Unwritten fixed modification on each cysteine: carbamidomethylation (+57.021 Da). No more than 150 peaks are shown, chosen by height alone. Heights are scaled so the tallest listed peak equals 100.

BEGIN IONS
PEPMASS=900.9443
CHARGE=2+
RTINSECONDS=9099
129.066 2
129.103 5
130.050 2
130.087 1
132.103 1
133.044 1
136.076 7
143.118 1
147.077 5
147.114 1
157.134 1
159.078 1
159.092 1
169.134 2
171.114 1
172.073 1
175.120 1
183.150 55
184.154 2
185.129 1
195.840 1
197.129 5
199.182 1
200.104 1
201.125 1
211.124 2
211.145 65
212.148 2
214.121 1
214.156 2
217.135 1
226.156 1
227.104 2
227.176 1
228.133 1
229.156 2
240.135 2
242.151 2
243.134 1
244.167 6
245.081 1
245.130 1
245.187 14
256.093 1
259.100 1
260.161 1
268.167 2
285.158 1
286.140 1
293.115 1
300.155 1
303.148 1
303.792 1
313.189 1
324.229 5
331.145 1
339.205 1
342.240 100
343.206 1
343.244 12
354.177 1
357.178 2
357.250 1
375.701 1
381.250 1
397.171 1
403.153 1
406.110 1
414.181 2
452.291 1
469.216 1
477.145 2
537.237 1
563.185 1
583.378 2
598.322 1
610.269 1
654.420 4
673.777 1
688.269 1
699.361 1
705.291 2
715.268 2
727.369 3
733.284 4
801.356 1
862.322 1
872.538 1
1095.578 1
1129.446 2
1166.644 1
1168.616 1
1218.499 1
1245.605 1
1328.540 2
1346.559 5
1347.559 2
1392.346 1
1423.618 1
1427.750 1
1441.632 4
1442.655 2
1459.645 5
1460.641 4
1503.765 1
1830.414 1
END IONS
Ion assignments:
mz,ion
342.240,y3
245.187,y2
343.244,y3 M+1
1459.645,b15
1346.559,b14
324.229,y3-H2O
1441.632,b15-H2O
654.420,y7
733.284,b7
1460.641,b15 M+1
1328.540,b14-H2O
268.167,internal GLP
242.151,internal GLA
1129.446,b11-H2O
705.291,a7
715.268,b7-H2O
357.178,internal DGLA
1347.559,b14 M+1
583.378,y6
227.176,y2-H2O
300.155,internal GIE
1218.499,b12
256.093,b3-H2O
313.189,internal GLAA
339.205,internal AGLP
381.250,internal GLPL
132.103,y1
200.104,internal AAG
286.140,internal DGL
563.185,b5
862.322,b8
159.078,b2
331.145,internal CGI
133.044,C(cam) immonium
First choice: GTDECGIEDGLAAGLPLL [very high, 99%]
Monoisotopic mass: 1799.8611 Da
Error: +7.2 ppm
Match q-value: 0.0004
Organism: Nematostella vectensis
Measured neutral mass: 1799.874 Da
Order not fixed by the main ion series: G1-T2, D3-C5, G6-I7, D9-L11, A13-G14

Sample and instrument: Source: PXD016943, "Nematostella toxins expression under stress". Organism(s): Nematostella vectensis. Sample details: material: whole polyps (3 females pooled); strain: North Carolina population; treatment: control (20 °C, normal conditions). Peptides were generated by digestion with trypsin. Setup: Q Exactive, HCD.